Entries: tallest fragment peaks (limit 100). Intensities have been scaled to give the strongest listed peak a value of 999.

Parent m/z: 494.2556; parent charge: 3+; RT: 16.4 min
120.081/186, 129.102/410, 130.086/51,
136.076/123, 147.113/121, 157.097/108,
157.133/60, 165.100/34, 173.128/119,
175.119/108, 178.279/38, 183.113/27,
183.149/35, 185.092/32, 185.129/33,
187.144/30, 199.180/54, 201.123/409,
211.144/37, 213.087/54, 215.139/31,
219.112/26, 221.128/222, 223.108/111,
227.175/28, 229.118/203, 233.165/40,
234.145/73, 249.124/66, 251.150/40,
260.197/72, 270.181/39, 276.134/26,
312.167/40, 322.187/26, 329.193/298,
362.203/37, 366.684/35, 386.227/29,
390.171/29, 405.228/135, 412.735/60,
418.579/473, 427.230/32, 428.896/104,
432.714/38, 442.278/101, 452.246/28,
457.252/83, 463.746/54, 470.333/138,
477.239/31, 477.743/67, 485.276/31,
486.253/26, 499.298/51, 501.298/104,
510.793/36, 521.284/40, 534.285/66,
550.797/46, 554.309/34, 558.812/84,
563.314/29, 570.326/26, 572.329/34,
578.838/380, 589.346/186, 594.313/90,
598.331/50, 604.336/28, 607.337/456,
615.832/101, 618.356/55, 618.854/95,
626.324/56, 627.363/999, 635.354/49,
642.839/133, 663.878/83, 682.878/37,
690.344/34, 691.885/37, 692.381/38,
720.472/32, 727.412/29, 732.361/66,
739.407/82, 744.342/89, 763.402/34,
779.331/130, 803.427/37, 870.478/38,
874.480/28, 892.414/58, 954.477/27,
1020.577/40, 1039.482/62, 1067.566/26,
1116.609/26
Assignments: 175.12 (y1) | 329.19 (y3) | 165.10 (y3 2+) | 442.28 (y4) | 589.35 (y5) | 615.83 (y10 2+) | 779.33 (b6) | 390.17 (b6 2+) | 892.41 (b7) | 1039.48 (b8) | 312.17 (y3-NH3) | 223.11 (a2) | 120.08 (imm(F)) | 136.08 (imm(Y))
Putative peptide: SYERNELFLPGR [0.99]
Modified residues: none; Formula: C66H101N19O20; Calculated monoisotopic mass: 1479.7470 Da; Protein: Protein Red (Ik, Q9Z1M8); Protein positions: 225-236; Measured neutral mass: 1479.745 Da

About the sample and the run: Material from Mus musculus was analysed. The sample: material: chromatoid body from testis; genotype: control (Smg6 floxed, Ngn3-Cre negative); extract: DDX4 immunoprecipitation (chromatoid body isolation). Proteolytic enzyme: trypsin. Note that the data were acquired on LTQ Orbitrap Elite with HCD fragmentation.